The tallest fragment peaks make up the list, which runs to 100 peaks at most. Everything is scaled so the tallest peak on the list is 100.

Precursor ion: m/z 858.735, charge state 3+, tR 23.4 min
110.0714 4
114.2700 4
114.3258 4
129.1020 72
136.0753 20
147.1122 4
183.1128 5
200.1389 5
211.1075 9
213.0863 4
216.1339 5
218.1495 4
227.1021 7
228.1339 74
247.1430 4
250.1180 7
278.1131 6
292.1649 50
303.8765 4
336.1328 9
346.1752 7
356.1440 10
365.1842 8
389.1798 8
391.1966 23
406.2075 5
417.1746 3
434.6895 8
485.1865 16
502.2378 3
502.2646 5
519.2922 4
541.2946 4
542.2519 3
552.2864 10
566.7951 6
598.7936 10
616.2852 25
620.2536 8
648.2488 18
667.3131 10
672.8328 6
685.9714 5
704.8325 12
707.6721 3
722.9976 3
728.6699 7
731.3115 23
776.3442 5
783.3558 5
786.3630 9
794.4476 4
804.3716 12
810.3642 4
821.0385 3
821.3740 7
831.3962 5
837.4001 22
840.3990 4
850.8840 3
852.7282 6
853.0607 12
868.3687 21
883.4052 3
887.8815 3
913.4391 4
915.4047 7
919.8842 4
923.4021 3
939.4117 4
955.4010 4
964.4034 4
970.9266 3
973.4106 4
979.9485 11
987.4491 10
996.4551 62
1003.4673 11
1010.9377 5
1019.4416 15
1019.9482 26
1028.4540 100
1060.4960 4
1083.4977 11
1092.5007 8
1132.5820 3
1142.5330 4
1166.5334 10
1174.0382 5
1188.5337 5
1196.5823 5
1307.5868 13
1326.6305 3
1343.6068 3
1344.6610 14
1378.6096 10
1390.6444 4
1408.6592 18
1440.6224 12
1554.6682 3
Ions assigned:
Imm-H	110.0714
y1-18	129.1020
Imm-Y	136.0753
y1	147.1122
a2	200.1389
b2-17	211.1075
int. PD	213.0863
int. SK	216.1339
y2	218.1495
int. PE	227.1021
b2	228.1339
int. NY-28	250.1180
int. NY	278.1131
int. YK	292.1649
int. PEE	356.1440
y3	365.1842
b3	391.1966
int. NYK	406.2075
y7(2+)	434.6895
int. PEEE	485.1865
y4	502.2378
b4-17	502.2646
b4	519.2922
int. PDLSK	541.2946
y9(2+)	542.2519
y5-64	552.2864
y10-64(2+)	566.7951
y10(2+)	598.7936
y5	616.2852
int. PEEEY	648.2488
y6-64	667.3131
y12-64(2+)	672.8328
y12(2+)	704.8325
y18(3+)	728.6699
y6	731.3115
y13(2+)	786.3630
y7-64	804.3716
y20(3+)	821.0385
y20(3+)+i	821.3740
p-64(3+)	837.4001
y14(2+)	850.8840
p-18(3+)	852.7282
p-17(3+)	853.0607
y7	868.3687
y15-64(2+)	883.4052
b15-18(2+)	913.4391
y15(2+)	915.4047
y16-18(2+)	970.9266
b16(2+)	979.9485
y8	996.4551
b8	1003.4673
y17-18(2+)	1019.4416
y17-17(2+)	1019.9482
y17(2+)	1028.4540
y18-64(2+)	1060.4960
y9	1083.4977
y18(2+)	1092.5007
y10-64	1132.5820
b9	1166.5334
y19(2+)	1174.0382
y10	1196.5823
y12-64	1344.6610
b11	1378.6096
y12-18	1390.6444
y12	1408.6592
Candidate sequences: {"LNYKPEEEYPDLSKHN(deam)NHM(ox)AK": "95%"}
Mods: deamidation on N16 and oxidation on M19
Explained intensity: 84%
Protein match: Creatine kinase M-type (CKM, P06732)
Protein's organism: Homo sapiens
Order not fixed by the main ion series: P5-E6, P10-D11

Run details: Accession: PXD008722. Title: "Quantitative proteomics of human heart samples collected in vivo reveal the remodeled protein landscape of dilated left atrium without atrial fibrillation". In terms of species, the sample is from Homo sapiens. The sample: material: right atrium biopsy; clinical group: mitral valve regurgitation; fraction: 3. Proteolytic enzyme: trypsin. The measurements used Q Exactive as the mass spectrometer and HCD for fragmentation.